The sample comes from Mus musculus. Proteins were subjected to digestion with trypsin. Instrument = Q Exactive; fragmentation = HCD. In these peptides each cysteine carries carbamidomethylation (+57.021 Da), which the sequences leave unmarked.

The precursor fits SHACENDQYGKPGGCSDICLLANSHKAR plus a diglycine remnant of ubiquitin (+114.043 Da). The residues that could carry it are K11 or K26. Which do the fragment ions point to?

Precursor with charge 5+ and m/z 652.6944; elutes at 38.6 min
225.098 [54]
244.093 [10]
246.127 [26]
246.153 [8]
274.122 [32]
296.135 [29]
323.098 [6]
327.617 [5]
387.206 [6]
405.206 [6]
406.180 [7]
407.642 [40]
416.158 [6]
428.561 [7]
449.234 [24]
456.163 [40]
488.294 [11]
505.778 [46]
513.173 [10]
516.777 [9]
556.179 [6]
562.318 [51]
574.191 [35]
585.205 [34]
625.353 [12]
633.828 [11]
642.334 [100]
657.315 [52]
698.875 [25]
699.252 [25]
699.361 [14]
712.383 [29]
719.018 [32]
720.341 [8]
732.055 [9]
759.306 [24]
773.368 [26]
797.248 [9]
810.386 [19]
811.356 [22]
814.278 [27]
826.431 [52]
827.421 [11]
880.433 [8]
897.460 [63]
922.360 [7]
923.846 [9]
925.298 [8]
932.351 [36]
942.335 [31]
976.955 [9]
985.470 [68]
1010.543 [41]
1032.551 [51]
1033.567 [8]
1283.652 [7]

So it is K26: SHACENDQYGKPGGCSDICLLANSHK(+114.04)AR. The signal assigned to y10(2+) at 642.334, y7 at 897.460 and y17(2+) at 985.470 is compatible with K26 and not with K11.

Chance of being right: 0.99
Peak annotations:
225.10	b2
244.09	EN internal
246.13	IC-CO internal
246.15	y2
274.12	IC internal
296.14	b3
387.21	ICL internal
405.21	y6-NH3(2+)
407.64	b7(2+)
428.56	y10(3+)
449.23	y7(2+)
456.16	b4
488.29	y3
505.78	y8(2+)
562.32	y9(2+)
574.19	PGGCSD internal
585.21	b5
625.35	y4
633.83	y10-NH3(2+)
642.33	y10(2+)
657.32	y17(3+)
698.88	y11(2+)
699.25	b6
712.38	y5
719.02	y19(3+)
773.37	y20(3+)
797.25	b7-NH3
814.28	b7
826.43	y6
880.43	y7-NH3
897.46	y7
923.85	b17-NH3(2+)
925.30	b8-NH3
932.35	b17(2+)
942.34	b8
976.96	y17-NH3(2+)
985.47	y17(2+)
1010.54	y8
1283.65	y10